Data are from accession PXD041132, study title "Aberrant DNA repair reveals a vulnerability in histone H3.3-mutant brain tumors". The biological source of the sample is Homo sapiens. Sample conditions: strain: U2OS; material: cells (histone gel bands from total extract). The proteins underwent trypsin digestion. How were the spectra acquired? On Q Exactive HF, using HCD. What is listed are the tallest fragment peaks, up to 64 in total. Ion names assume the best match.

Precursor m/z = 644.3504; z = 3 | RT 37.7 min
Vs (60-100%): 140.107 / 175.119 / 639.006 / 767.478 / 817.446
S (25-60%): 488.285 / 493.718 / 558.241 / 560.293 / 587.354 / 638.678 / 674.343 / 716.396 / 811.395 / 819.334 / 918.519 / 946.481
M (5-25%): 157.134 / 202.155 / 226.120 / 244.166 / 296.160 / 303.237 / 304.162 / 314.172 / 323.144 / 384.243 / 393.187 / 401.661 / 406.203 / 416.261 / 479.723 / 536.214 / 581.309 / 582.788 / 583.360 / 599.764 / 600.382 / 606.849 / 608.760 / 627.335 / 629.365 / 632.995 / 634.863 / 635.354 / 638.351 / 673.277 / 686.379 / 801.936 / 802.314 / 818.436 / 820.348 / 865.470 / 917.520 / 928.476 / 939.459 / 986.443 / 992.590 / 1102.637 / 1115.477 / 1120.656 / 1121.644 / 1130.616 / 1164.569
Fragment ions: y1 at 175.12, b5^2 at 384.24, y6^2 at 406.20, b7-NH3^2 at 488.29, y4 at 560.29, y9^2 at 582.79, b4 at 583.36, b9^2 at 629.37, precursor-H2O^3 at 638.35, precursor-NH3^3 at 638.68, precursor-NH3^3 isotope at 639.01, y5 at 674.34, b10^2 at 686.38, b5 at 767.48, y6 at 811.40, y7 at 939.46, b7 at 992.59, b8-H2O at 1102.64, b8 at 1120.66, y9 at 1164.57
Best hit: IRK[Propionyl]EK[Propionyl]PQQHNFTHR
Conf.: moderate
Alternative assignments: nothing close